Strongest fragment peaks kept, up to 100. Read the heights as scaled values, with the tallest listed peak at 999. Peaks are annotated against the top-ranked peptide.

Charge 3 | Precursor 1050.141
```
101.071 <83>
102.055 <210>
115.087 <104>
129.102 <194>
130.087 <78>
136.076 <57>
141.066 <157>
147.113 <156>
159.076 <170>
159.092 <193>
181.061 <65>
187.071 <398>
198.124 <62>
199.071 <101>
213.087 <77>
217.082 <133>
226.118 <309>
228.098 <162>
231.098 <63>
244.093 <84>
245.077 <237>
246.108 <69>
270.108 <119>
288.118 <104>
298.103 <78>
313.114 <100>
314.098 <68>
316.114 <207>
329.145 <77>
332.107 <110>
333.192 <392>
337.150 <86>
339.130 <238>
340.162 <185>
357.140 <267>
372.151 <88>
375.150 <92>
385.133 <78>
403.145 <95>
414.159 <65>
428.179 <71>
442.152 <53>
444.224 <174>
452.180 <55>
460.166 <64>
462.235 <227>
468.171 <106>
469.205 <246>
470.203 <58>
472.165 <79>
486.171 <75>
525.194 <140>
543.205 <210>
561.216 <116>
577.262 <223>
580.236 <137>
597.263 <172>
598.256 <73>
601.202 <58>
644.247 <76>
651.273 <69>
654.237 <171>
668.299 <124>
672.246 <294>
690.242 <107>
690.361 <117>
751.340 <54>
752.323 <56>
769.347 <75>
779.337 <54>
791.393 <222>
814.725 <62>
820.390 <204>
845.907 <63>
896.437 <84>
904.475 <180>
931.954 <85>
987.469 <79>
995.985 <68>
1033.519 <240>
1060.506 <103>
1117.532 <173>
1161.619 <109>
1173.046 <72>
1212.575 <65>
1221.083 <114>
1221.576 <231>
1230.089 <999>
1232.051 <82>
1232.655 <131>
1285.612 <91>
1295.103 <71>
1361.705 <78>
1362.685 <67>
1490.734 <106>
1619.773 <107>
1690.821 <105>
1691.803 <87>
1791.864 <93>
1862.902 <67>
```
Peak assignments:
147.113  y1
333.192  y2
462.235  y3
577.262  y4
791.393  y6
904.475  y7
1033.519  y8
1161.619  y9
1232.655  y10
1361.705  y11
1490.734  y12
1619.773  y13
1690.821  y14
845.907  y14(2+)
1791.864  y15
896.437  y15(2+)
1862.902  y16
931.954  y16(2+)
995.985  y17(2+)
1060.506  y18(2+)
1117.532  y19(2+)
1230.089  y21(2+)
187.071  b2
316.114  b3
403.145  b4
460.166  b5
561.216  b6
129.102  y1-H2O
130.087  y1-NH3
444.224  y3-H2O
987.469  y17-NH3(2+)
1173.046  y20-NH3(2+)
1221.083  y21-H2O(2+)
1221.576  y21-NH3(2+)
298.103  b3-H2O
385.133  b4-H2O
442.152  b5-H2O
543.205  b6-H2O
672.246  b7-H2O
159.076  a2
288.118  a3
375.150  a4
198.124  int(PQ-CO)
199.071  int(ES-H2O)
213.087  int(TE-H2O)
217.082  int(ES)
226.118  int(PQ)
228.098  int(SGT-H2O)
231.098  int(TE)
244.093  int(NE)
245.077  int(DE)
246.108  int(SGT)
314.098  int(DES-H2O)
329.145  int(EQA)
332.107  int(DES)
340.162  int(PQN)
372.151  int(QNE)
469.205  int(EPQN)
597.263  int(PQNEQ)
668.299  int(PQNEQA)
101.071  imm Q
102.055  imm E
159.092  imm W
Possible peptides:
* ADESGTEPQNEQATAEEEAKELTLDEWK, probability 99%
Calculated mass: 3147.4004 Da
Share of listed intensity explained: 73%
Bonds covered: 24 of 27
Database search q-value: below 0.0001
Protein's organism: Drosophila melanogaster
Observed mass: 3147.401 Da
Order not shown by the fragments: A1-D2, P8-Q9, T23-L24

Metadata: Organism(s): Drosophila melanogaster. Protein cleavage by trypsin. Fragmentation by HCD; spectra measured on Q Exactive.